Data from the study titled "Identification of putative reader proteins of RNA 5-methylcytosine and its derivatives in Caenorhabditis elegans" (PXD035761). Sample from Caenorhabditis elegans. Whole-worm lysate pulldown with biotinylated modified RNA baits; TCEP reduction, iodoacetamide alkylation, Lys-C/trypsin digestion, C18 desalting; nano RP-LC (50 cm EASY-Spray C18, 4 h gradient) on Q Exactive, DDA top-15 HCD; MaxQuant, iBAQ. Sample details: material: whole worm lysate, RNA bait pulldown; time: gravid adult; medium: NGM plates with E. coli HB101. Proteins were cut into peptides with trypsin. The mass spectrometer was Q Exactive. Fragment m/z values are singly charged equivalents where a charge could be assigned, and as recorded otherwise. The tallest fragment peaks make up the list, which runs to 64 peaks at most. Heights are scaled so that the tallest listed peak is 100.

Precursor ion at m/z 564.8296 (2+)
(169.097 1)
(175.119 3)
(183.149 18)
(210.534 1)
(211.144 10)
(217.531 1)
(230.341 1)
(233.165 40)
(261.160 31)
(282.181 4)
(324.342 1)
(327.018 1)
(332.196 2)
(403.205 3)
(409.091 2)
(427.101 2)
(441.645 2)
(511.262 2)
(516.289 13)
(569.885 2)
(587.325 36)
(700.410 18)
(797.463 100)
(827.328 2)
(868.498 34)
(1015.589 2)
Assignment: LFAPLALNNR, probability 99%
Mods: none; Formula: C52H85N15O13; Calculated mass: 1127.6451 Da; Mass error: -0.4 ppm; Share of listed intensity explained: 94%; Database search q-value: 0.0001; From protein: DMAP1-binding domain-containing protein (dip-2, A0A061AD00); Species: Caenorhabditis elegans; Neutral mass: 1127.645 Da
Peak assignments:
- internal AP, 169.097
- y1+, 175.119
- internal PL-CO, 183.149
- internal PL, 211.144
- a2+, 233.165
- b2+, 261.160
- internal APL, 282.181
- b3+, 332.196
- y3+, 403.205
- y4+, 516.289
- y5+, 587.325
- y6+, 700.410
- y7+, 797.463
- y8+, 868.498